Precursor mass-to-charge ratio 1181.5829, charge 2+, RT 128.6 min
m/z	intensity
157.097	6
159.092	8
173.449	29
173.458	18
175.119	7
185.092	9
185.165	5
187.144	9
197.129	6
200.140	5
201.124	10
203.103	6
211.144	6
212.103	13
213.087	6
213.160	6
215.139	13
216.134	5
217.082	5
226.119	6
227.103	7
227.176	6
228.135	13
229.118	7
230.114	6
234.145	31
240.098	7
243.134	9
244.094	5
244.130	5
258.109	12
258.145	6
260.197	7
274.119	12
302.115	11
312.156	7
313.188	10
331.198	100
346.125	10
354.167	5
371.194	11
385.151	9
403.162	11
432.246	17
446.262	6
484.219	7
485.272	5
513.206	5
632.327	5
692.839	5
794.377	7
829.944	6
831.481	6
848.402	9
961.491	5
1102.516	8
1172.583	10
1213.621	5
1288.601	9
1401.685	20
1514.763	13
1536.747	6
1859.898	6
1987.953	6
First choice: DWTVSDLREWLLSEEATPSK
Chance of being right: 0.99
Modified residues: none; Molecular formula: C105H160N26O36; Calculated mass: 2361.1489 Da; Error: +1.0 ppm; Share of listed intensity explained: 58%; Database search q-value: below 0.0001; Measured neutral mass: 2361.151 Da; Residues whose order the peaks leave open: D1-W2, V4-D6, L7-E9, S13-E14, S19-K20
Fragment annotation: 157.097 = internal-PS-CO; 159.092 = W immonium; 185.092 = internal-PS; 201.124 = internal-TV; 216.134 = y2-H2O; 217.082 = internal-SE; 227.176 = internal-LL; 229.118 = internal-DL; 234.145 = y2; 274.119 = a2; 302.115 = b2; 313.188 = y3-H2O; 331.198 = y3; 346.125 = internal-SEE; 385.151 = b3-H2O; 403.162 = b3; 432.246 = y4; 484.219 = b4-H2O; 485.272 = y5-H2O; 632.327 = y6; 692.839 = b11-NH3++; 829.944 = y14++; 848.402 = y8; 961.491 = y9; 1102.516 = b9; 1172.583 = prec-H2O++; 1288.601 = b10; 1401.685 = b11; 1514.763 = b12; 1859.898 = b15

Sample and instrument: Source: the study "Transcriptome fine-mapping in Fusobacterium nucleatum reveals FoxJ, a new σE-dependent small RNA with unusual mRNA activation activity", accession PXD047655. This one is from Fusobacterium nucleatum subsp. nucleatum ATCC 23726. The sample: strain: ATCC 23726; material: cells; genome: NZ_CP028109.1. The protease used was trypsin. Measured on Orbitrap Fusion (HCD).